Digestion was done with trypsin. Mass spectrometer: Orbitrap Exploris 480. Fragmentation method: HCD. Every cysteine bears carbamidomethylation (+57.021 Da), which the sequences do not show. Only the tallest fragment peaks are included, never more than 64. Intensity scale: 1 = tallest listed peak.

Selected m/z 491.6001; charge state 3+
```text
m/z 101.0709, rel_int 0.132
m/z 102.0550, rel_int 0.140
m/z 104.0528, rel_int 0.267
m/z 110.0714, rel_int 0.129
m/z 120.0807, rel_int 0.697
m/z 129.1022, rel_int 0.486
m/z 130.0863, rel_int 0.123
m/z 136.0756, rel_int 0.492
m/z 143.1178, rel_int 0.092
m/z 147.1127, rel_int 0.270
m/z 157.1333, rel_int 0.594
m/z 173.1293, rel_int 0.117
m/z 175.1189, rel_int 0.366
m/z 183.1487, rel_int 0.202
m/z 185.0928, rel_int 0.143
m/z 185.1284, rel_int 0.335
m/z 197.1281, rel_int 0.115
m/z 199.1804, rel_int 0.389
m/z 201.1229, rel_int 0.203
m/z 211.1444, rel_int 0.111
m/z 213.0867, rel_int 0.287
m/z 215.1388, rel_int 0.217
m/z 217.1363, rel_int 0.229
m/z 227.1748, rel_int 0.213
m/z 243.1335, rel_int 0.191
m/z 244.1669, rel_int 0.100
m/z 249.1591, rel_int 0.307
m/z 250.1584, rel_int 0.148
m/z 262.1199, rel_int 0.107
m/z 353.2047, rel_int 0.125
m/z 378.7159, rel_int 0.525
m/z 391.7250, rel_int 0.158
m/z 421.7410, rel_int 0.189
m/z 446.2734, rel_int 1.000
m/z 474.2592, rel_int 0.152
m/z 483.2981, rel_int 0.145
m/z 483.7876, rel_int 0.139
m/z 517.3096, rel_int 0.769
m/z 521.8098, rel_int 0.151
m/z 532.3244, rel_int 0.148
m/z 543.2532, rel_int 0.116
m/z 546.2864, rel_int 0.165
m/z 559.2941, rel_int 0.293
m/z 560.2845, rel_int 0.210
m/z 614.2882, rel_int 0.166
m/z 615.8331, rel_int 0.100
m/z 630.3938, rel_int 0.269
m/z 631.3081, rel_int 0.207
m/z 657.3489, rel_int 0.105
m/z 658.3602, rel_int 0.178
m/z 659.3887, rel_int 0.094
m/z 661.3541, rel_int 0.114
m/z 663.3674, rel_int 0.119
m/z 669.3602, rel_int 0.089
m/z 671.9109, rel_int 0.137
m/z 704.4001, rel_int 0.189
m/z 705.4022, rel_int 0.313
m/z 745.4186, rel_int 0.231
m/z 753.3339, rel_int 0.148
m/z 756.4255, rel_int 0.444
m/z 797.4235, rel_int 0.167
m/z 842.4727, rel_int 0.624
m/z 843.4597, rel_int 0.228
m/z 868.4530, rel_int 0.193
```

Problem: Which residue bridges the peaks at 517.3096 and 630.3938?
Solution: Taking the difference yields 113.0842, in agreement with leucine or isoleucine (L/I), residue mass 113.0841.

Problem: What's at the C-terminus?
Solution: Arginine (R)

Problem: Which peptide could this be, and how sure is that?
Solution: ALFNNAPDLAGTIR
Probability correct: 99%
Other possibilities: n/a

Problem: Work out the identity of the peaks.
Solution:
120.0807	imm(F)
157.1333	a2
175.1189	y1
185.1284	b2
421.7410	y8++
446.2734	y4
517.3096	y5
543.2532	b5-NH3
560.2845	b5
614.2882	b6-NH3
630.3938	y6
745.4186	y7
842.4727	y8

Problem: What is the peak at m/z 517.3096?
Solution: m/z: 517.3096 | Ion: y5 | Description: the last 5 residues (AGTIR), charge 1+